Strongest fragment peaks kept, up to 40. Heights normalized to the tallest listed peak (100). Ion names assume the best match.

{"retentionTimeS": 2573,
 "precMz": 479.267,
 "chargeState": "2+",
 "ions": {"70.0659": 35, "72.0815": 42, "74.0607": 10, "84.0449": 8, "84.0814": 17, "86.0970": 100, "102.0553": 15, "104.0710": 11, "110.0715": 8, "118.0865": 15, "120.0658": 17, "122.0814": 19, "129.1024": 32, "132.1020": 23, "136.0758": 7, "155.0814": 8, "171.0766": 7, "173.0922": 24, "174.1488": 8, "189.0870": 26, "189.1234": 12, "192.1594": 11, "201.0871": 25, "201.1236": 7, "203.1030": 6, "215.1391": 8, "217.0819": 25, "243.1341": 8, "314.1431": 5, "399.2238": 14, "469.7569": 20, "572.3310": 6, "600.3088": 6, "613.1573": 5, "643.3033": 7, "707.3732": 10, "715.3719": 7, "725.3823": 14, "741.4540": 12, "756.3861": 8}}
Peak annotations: 118.0865 y1 +V | 399.2238 y4 +PPS | 741.4540 y7 +LKT | 217.0819 b2 +SE | 189.0870 a2 | 215.1391 EL-CO internal | 243.1341 EL internal | 70.0659 imm(P) | 72.0815 imm(V) | 74.0607 imm(T) | 84.0449 imm(E-H2O) | 84.0814 imm(K-NH3) | 86.0970 imm(L/I) | 102.0553 imm(E)
Suggested sequence: SELKTPPSV 65%; SEKPPVSIT 15%
Different peptides fit this precursor.
Precursor neutral mass: 956.519 Da

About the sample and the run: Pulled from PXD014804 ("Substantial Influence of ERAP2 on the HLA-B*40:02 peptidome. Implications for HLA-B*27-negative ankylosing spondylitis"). Sample: Homo sapiens. Sample conditions: strain: HMy2.C1R transfected with HLA-B*40:02; material: B lymphoblastoid cells; extract: HLA class I-bound peptides (W6/32 immunoaffinity, acid elution). Digestion enzyme: none used. Instrument used: Q Exactive. Fragmentation used: HCD.